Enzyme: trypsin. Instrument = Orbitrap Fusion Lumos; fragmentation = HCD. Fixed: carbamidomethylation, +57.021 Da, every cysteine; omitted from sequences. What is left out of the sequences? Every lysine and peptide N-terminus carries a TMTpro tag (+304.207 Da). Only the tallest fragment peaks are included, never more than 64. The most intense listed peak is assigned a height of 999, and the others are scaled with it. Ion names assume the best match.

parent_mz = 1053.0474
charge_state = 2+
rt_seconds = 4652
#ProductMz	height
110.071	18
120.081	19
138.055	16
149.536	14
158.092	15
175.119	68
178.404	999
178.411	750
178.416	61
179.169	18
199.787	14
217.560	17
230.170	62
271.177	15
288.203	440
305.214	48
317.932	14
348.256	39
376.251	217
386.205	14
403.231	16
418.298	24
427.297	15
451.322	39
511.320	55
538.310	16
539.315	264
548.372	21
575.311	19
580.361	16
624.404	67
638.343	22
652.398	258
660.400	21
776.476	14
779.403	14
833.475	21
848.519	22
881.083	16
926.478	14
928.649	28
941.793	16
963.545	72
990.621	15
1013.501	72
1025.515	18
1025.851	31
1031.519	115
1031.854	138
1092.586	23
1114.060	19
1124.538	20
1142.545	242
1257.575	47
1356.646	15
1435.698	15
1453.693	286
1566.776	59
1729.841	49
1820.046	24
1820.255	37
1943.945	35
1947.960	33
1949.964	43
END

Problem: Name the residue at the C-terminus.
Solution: That is arginine (R).

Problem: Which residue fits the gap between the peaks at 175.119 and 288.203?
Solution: The interval measures 113.084 and matches leucine or isoleucine (L/I), residue mass 113.084.

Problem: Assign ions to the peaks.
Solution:
175.12,y1
288.20,y2
403.23,y3
575.31,y5
779.40,y7
926.48,y8
1013.50,y9
1142.55,y10
1257.58,y11
1356.65,y12
1453.69,y13
1566.78,y14
1729.84,y15
376.25,b1
539.32,b2
652.40,b3
848.52,b5
963.55,b6
1092.59,b7
158.09,y1-NH3
271.18,y2-NH3
386.21,y3-NH3
1124.54,y10-H2O
348.26,a1
511.32,a2
624.40,a3
120.08,imm(F)
305.21,tag ion

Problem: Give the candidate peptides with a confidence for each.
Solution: AYLPVN[+0.9840]ESFGFTADLR [almost certain, 99%]

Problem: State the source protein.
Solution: Elongation factor 2 (EEF2, P13639), residues 786 to 801.

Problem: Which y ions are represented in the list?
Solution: y1, y2, y3, y5, y7, y8, y9, y10, y11, y12, y13, y14 and y15.

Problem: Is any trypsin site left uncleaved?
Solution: None were missed.